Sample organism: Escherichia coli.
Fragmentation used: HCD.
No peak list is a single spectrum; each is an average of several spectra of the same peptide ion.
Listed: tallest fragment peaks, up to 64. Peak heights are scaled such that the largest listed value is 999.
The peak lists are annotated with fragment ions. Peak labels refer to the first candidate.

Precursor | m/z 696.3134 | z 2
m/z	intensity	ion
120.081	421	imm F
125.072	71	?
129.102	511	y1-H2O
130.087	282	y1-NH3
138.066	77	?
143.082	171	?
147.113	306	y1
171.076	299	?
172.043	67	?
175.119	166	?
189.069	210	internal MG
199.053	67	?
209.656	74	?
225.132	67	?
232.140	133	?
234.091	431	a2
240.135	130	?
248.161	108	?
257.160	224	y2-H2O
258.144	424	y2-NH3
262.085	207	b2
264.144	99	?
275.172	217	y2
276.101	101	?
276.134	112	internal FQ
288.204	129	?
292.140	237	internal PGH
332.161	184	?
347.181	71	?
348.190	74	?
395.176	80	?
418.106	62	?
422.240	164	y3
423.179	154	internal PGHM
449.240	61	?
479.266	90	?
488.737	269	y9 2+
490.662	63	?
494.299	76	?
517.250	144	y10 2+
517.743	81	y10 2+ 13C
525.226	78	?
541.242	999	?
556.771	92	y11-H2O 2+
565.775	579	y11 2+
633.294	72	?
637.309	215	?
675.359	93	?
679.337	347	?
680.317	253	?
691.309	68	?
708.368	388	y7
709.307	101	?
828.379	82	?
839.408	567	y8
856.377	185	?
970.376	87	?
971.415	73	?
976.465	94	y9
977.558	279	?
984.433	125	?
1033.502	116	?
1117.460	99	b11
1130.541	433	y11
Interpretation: C[+57.0215]TPGHMGGTAFQK
ID confidence: secure, 99%
PTMs: carbamidomethylation on C1; Calculated mass: 1390.6122 Da; Share of listed intensity explained: 54%; Organism: Escherichia coli; Stretches of unproven order: C1-T2, G7-A10